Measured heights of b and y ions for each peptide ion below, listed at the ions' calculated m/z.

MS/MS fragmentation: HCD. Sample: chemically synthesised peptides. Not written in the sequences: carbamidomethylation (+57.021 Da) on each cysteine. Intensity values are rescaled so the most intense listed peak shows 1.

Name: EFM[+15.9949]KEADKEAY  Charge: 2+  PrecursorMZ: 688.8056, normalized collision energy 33
182.081[1.000] = y1
253.118[0.520] = y2
277.118[0.230] = b2
424.154[0.120] = b3
510.256[0.330] = y4
550.750[0.220] = y9++
598.269[0.490] = b10++
624.284[0.140] = y10++
625.283[0.210] = y5
696.320[0.330] = y6
752.328[0.120] = b6
825.362[0.370] = y7
867.355[0.210] = b7
953.457[0.530] = y8

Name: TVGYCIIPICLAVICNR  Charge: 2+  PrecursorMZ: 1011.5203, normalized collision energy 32
175.119[0.020] = y1
201.123[0.030] = b2
258.145[0.040] = b3
421.208[0.020] = b4
449.193[0.040] = y3
562.277[0.040] = y4
581.239[0.020] = b5
608.320[0.010] = y10++
661.345[0.020] = y5
694.323[0.030] = b6
732.382[0.030] = y6
807.407[0.010] = b7
845.466[0.020] = y7
1005.497[0.050] = y8
1118.581[0.020] = y9
1215.634[1.000] = y10
1328.718[0.190] = y11
1441.802[0.060] = y12
1601.832[0.060] = y13
1821.917[0.010] = y15

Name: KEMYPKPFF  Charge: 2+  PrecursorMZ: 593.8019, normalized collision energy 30
166.086[0.129] = y1
258.145[0.161] = b2
313.155[0.194] = y2
389.185[0.086] = b3
410.207[1.000] = y3
437.728[0.140] = b7++
511.262[0.269] = b8++
538.302[0.129] = y4
552.249[0.430] = b4
635.355[0.753] = y5
649.301[0.075] = b5
777.396[0.344] = b6
798.419[0.236] = y6
874.449[0.022] = b7
929.459[0.355] = y7
1021.518[0.043] = b8
1058.502[0.312] = y8

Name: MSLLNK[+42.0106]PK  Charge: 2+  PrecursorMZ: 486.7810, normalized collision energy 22
147.113[0.040] = y1
219.080[0.550] = b2
244.166[0.200] = y2
332.164[0.270] = b3
377.745[0.340] = y6++
414.271[0.080] = y3
421.261[0.110] = y7++
445.248[0.130] = b4
528.314[0.700] = y4
559.291[0.040] = b5
641.398[0.860] = y5
754.482[0.940] = y6
841.514[1.000] = y7

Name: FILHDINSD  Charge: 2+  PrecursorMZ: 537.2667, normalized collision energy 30
134.045[0.360] = y1
221.077[1.000] = y2
261.160[0.400] = b2
313.668[0.050] = b5++
335.120[0.060] = y3
427.232[0.130] = b7++
470.748[0.130] = b8++
511.303[0.190] = b4
626.330[0.500] = b5
739.414[0.420] = b6
813.374[0.230] = y7
853.457[0.560] = b7
940.489[0.120] = b8

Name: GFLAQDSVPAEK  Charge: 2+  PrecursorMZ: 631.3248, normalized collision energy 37
147.113[0.030] = y1
205.097[0.280] = b2
276.155[0.100] = y2
318.181[0.180] = b3
347.193[0.080] = y3
389.218[0.020] = b4
444.245[1.000] = y4
543.314[0.040] = y5
630.346[0.070] = y6
745.373[0.100] = y7
873.431[0.050] = y8
944.468[0.080] = y9

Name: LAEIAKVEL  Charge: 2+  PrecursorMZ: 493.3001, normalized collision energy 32
132.102[0.330] = y1
185.128[1.000] = b2
261.145[0.020] = y2
314.171[0.620] = b3
336.718[0.020] = y6++
360.213[0.080] = y3
427.255[0.040] = b4
427.753[0.020] = b8++
436.758[0.030] = y8++
488.308[0.350] = y4
498.292[0.050] = b5
559.345[0.570] = y5
672.429[0.280] = y6
725.456[0.060] = b7
801.472[0.380] = y7
854.498[0.130] = b8
872.509[0.290] = y8

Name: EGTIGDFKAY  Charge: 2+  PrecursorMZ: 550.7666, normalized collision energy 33
182.081[0.350] = y1
187.071[0.140] = b2
253.118[0.130] = y2
288.119[0.330] = b3
381.213[0.300] = y3
407.211[0.040] = y7++
528.282[0.330] = y4
643.309[0.120] = y5
700.330[1.000] = y6
813.414[0.190] = y7
914.462[0.030] = y8
919.452[0.050] = b9
971.483[0.040] = y9

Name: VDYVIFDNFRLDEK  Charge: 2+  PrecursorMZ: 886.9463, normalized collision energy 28
147.113[0.100] = y1
215.103[0.090] = b2
276.155[0.290] = y2
378.166[0.900] = b3
391.182[0.040] = y3
477.234[0.490] = b4
504.266[0.040] = y4
590.318[0.140] = b5
592.291[0.060] = y9++
648.833[0.210] = y10++
660.367[0.050] = y5
698.367[0.200] = y11++
737.387[0.040] = b6
779.899[0.540] = y12++
807.436[0.070] = y6
837.412[0.160] = y13++
852.414[0.030] = b7
921.479[0.270] = y7
1036.506[0.360] = y8
1183.574[1.000] = y9
1269.626[0.050] = b10
1296.658[0.770] = y10
1382.710[0.020] = b11
1395.727[0.130] = y11
1497.737[0.330] = b12
1558.790[0.040] = y12
1626.780[0.080] = b13

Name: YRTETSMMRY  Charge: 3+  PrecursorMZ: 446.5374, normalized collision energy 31
182.081[0.180] = y1
211.113[0.020] = b3++
235.115[0.010] = y3++
275.635[0.040] = b4++
300.635[0.050] = y4++
320.172[0.100] = b2
326.158[0.040] = b5++
338.182[0.140] = y2
344.151[0.010] = y5++
421.219[0.100] = b3
435.195[0.010] = b7++
469.223[1.000] = y3
550.262[0.410] = b4
587.771[0.030] = y9++
600.263[0.630] = y4
651.310[0.150] = b5
687.295[0.400] = y5
738.342[0.160] = b6
788.343[0.050] = y6